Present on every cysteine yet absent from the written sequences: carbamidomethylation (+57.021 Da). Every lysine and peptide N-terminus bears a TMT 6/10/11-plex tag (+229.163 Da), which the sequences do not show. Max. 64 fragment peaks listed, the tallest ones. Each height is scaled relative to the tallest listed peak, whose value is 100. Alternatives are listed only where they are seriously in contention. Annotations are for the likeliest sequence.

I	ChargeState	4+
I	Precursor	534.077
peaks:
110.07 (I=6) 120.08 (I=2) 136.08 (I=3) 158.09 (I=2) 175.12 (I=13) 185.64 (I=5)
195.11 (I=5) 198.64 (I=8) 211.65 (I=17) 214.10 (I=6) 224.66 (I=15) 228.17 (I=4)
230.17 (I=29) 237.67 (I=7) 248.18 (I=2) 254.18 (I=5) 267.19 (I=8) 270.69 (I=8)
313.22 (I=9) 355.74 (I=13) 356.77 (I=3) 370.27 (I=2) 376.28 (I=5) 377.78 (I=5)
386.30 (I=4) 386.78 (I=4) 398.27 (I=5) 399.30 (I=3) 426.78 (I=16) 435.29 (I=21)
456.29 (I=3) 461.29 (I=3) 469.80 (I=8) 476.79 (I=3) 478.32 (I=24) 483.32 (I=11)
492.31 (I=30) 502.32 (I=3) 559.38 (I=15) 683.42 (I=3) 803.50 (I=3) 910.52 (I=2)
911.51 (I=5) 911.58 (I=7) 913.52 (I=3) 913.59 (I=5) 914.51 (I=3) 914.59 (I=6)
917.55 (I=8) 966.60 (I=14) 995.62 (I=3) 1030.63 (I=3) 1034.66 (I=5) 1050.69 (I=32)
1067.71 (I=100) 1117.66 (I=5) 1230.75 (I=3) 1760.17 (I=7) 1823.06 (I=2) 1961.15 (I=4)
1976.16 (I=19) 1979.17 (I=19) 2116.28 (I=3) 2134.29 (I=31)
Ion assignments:
| m/z | ion |
|---|---|
| 175.12 | y1 |
| 803.50 | b3 |
| 917.55 | b4 |
| 1030.63 | b5 |
| 1117.66 | b6 |
| 1230.75 | b7 |
| 158.09 | y1-NH3 |
| 230.17 | cleaved tag |
Call: SKENISLLEKER, probability 0.90
Mods: only the fixed ones
Formula: C85[13C]12H168N21[15N]3O28
Theoretical neutral mass: 2132.2774 Da
Bonds covered: 6 of 11
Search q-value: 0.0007
Species: Homo sapiens
Measured neutral mass: 2132.279 Da
Stretches of unproven order: S1-E3, L8-E11

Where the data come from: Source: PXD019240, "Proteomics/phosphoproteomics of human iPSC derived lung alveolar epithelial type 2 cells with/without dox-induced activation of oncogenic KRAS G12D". Organism of origin: Homo sapiens. Sample conditions: strain: iPSC line with NKX2-1 GFP and SFTPC tdTomato reporters; material: iPSC-derived alveolar epithelial type 2 cells; genotype: doxycycline-inducible KRAS G12D in AAVS1; extract: whole proteome; tmt mix: doxycycline vs vehicle. Protease used: trypsin. The spectra were recorded on Q Exactive HF-X. Where isotope peaks gave a fragment's charge, it was converted to its singly charged m/z.